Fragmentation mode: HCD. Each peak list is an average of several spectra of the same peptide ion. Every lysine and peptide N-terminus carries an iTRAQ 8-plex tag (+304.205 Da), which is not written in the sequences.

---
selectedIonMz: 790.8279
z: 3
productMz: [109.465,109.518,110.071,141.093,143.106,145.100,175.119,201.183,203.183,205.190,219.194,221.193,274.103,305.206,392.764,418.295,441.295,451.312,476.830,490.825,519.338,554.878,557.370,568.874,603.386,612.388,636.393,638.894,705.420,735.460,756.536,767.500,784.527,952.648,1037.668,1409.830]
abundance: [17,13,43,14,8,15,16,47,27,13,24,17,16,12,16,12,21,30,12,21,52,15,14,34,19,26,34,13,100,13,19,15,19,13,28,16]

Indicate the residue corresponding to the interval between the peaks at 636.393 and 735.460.
The residue mass of valine (V) is 99.068, which matches the gap of 99.067.

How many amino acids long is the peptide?
17 amino acid residues.

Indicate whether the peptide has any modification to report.
Nope.

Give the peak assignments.
451.312 is y1; 636.393 is y3; 735.460 is y4; 418.295 is b1; 784.527 is b4; 392.764 is b4++; 441.295 is b5++; 490.825 is b6++; 1037.668 is b7; 519.338 is b7++; 568.874 is b8++; 612.388 is b9++; 1409.830 is b11; 705.420 is b11++; 557.370 is b2-NH3; 767.500 is b4-NH3; 603.386 is b9-H2O++; 638.894 is b10-H2O++; 756.536 is a4; 274.103 is internal SAD; 305.206 is cleaved tag

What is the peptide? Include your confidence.
LRPIPVGVSADLLVGQK
Confidence in the match: 99%

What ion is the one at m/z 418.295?
The ion at m/z 418.295 is b1, corresponding to the first residue (L), charge 1+.

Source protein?
Protease Do-like 1, chloroplastic (DEGP1, O22609), residues 216 to 232.

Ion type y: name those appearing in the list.
y1, y3 and y4.

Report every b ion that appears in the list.
b1, b4, b5, b6, b7, b8, b9 and b11.